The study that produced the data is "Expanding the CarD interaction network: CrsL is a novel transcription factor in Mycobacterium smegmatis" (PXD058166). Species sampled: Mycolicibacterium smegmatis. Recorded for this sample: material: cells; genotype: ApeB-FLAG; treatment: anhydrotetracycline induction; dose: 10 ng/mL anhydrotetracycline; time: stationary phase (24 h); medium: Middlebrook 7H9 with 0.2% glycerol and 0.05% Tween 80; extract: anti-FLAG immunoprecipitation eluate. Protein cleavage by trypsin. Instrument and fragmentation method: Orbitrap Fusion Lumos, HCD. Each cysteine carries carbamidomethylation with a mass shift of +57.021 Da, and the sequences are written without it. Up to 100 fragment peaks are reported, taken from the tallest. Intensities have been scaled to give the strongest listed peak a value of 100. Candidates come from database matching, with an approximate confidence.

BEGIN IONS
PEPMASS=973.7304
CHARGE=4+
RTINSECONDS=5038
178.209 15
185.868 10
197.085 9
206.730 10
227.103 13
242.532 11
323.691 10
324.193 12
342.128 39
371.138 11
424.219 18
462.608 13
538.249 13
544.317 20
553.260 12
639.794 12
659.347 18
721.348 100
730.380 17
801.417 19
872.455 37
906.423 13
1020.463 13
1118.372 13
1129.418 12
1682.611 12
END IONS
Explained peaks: 371.138 -> b3-18, 544.317 -> y6, 659.347 -> y7, 730.380 -> y8, 801.417 -> y9, 872.455 -> y10
Call: ECVLGSALSPYTPAFDIQQACGTGLQAAIAAADGIAAGR (60%)
Observed mass: 3890.892 Da